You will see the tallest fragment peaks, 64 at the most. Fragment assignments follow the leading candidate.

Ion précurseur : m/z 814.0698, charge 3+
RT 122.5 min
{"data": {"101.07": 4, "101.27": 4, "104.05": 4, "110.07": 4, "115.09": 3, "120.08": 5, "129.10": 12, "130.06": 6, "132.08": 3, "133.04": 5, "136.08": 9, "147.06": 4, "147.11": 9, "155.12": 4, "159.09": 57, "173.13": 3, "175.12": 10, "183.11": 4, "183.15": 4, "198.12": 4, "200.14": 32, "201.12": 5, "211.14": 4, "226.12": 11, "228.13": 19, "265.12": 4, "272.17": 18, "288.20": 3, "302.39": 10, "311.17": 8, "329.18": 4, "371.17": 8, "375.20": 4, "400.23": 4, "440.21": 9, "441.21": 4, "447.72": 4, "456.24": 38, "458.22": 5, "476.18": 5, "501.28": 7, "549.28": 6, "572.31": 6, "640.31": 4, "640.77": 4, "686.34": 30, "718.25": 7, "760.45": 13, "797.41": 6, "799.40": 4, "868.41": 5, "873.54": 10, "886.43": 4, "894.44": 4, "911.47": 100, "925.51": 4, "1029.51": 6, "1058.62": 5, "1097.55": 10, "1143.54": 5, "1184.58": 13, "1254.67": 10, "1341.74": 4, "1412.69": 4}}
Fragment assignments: imm(Q) = 101.07, imm(C(cam)) = 133.04, imm(W) = 159.09, int. SL-CO = 173.13, y1 = 175.12, int. SL-H2O = 183.11, int. PL-CO = 183.15, int. PQ-CO = 198.12, a2 = 200.14, int. SL = 201.12, int. PL = 211.14, int. PQ = 226.12, b2 = 228.13, y2 = 272.17, b3-H2O = 311.17, b3 = 329.18, int. PLC[Carbamidomethyl] = 371.17, y3 = 400.23, b4-H2O = 440.21, y8-NH3++ = 447.72, y8++ = 456.24, b4 = 458.22, int. C[Carbamidomethyl]SLD = 476.18, y4 = 501.28, y9++ = 549.28, y5 = 572.31, int. PQNATQ = 640.31, y8-NH3 = 894.44, y8 = 911.47, y9 = 1097.55, b10 = 1143.54, y10 = 1184.58, y12 = 1412.69
Likeliest peptide: NITEPLC[Carbamidomethyl]SLDISWPQNATQPR [99%]
Chemical formula: C105H166N30O35S; Monoisotopic mass: 2439.1853 Da; Share of listed intensity explained: 68%; Bond coverage: 13 of 20; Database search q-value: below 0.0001; Neutral mass: 2439.188 Da

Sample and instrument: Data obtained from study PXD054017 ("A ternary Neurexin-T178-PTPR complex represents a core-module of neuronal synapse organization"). Species in the dataset: Mus musculus and Rattus norvegicus. Digestion enzyme: trypsin. Fragment ions were generated by HCD.